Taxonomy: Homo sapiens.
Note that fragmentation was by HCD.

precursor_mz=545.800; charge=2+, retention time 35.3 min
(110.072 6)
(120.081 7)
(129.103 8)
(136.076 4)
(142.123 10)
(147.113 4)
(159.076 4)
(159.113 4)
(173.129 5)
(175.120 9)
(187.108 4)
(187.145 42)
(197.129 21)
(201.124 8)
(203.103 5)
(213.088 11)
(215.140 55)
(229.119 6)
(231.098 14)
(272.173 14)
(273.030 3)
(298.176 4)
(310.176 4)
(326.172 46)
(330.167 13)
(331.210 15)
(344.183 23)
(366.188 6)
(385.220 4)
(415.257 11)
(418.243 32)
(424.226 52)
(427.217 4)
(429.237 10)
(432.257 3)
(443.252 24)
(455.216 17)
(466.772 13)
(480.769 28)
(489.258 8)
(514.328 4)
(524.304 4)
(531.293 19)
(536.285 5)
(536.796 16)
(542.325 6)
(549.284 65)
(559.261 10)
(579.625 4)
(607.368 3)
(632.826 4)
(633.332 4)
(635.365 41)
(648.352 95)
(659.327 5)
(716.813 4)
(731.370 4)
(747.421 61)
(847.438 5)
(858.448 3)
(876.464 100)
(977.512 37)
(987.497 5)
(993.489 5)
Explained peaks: 175.120 -> y1 | 331.210 -> y3 | 418.243 -> y4 | 549.284 -> y5 | 648.352 -> y6 | 747.421 -> y7 | 876.464 -> y8 | 977.512 -> y9 | 489.258 -> y9^2 | 215.140 -> b2 | 344.183 -> b3 | 443.252 -> b4 | 542.325 -> b5 | 858.448 -> y8-H2O | 197.129 -> b2-H2O | 326.172 -> b3-H2O | 524.304 -> b5-H2O | 187.145 -> a2 | 415.257 -> a4 | 514.328 -> a5 | 536.796 -> prec-H2O^2 | 201.124 -> internal EV-CO | 203.103 -> internal TE-CO | 213.088 -> internal TE-H2O | 229.119 -> internal EV | 231.098 -> internal TE | 330.167 -> internal TEV | 429.237 -> internal TEVV
Candidate sequences:
#1 ITEVVMSGVR (confident)
Calculated monoisotopic mass: 1089.5852 Da
Explained intensity: 70%
Protein's organism: Homo sapiens
Stretches of unproven order: G8-V9